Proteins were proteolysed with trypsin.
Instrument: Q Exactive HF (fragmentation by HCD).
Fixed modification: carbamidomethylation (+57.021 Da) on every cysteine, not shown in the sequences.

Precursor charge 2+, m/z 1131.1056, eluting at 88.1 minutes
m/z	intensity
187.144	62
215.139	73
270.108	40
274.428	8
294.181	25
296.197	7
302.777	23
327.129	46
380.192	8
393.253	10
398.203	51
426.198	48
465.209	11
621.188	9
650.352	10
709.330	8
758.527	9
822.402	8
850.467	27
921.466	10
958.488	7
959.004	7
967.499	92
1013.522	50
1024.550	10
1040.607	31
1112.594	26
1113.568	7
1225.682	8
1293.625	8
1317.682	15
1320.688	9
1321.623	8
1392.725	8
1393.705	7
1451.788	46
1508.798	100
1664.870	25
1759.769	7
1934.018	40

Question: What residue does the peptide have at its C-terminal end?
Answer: Lysine, i.e. K.

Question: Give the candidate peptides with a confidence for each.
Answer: TLIPGDGVGPELVYSLQEVFK - 99%

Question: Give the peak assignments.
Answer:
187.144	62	a2
215.139	73	b2
270.108	40	int(PGD)
274.428	8	?
294.181	25	y2
296.197	7	?
302.777	23	?
327.129	46	int(PGDG)
380.192	8	?
393.253	10	y3
398.203	51	?
426.198	48	int(PGDGV)
465.209	11	?
621.188	9	?
650.352	10	y5
709.330	8	?
758.527	9	?
822.402	8	?
850.467	27	y7
921.466	10	?
958.488	7	y18-18^2
959.004	7	?
967.499	92	y18^2
1013.522	50	y8
1024.550	10	?
1040.607	31	?
1112.594	26	y9
1113.568	7	?
1225.682	8	y10
1293.625	8	?
1317.682	15	?
1320.688	9	?
1321.623	8	?
1392.725	8	?
1393.705	7	?
1451.788	46	y12
1508.798	100	y13
1664.870	25	y15
1759.769	7	?
1934.018	40	?

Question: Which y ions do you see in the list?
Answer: y2, y3, y5, y7, y8, y9, y10, y12, y13, y15 and y18.

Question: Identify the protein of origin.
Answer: Isocitric dehydrogenase subunit beta (Idh3b, Q9VD58), residues 41 to 61.

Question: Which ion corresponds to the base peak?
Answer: The signal at m/z 1508.798 is annotated y13: the last 13 residues (GPELVYSLQEVFK), charge 1+.